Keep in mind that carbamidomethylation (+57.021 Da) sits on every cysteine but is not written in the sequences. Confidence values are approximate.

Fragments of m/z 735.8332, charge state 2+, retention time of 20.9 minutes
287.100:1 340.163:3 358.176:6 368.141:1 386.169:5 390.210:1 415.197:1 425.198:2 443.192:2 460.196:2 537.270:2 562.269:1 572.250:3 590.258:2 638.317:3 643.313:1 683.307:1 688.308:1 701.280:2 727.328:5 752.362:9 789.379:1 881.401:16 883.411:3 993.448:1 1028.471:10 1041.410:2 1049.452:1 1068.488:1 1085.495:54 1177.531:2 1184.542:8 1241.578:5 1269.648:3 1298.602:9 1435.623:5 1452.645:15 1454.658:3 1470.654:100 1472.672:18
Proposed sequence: GDGGVGFENTGGEFK
Confidence: near certain
Next best: none in contention
Mods: none; Molecular formula: C63H91N17O24; Mass error: +6.5 ppm; Explained intensity: 75%; Bonds covered: 9 of 14; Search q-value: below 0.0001; Order not shown by the fragments: G1-D2, G11-K15
Assigned peaks: 287.100 b4; 358.176 a5; 386.169 b5; 415.197 a6; 443.192 b6; 537.270 y5; 572.250 b7-H2O; 590.258 b7; 638.317 y6; 727.328 precursor-NH3^2+; 752.362 y7; 881.401 y8; 1028.471 y9; 1085.495 y10; 1241.578 y12; 1298.602 y13; 1470.654 precursor

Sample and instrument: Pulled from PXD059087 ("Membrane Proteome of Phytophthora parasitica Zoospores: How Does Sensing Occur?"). The sample under study is from Phytophthora nicotianae. Conditions of this sample: material: zoospore flagella membrane fraction; time: zoospore stage; medium: V8 liquid medium, then 2% water agar for 7 days, zoospores released in water; extract: membrane-enriched (Mem-PER), SDS-PAGE gel band in-gel tryptic digest. The peptides come from proteins digested with trypsin. Instrument = timsTOF Pro.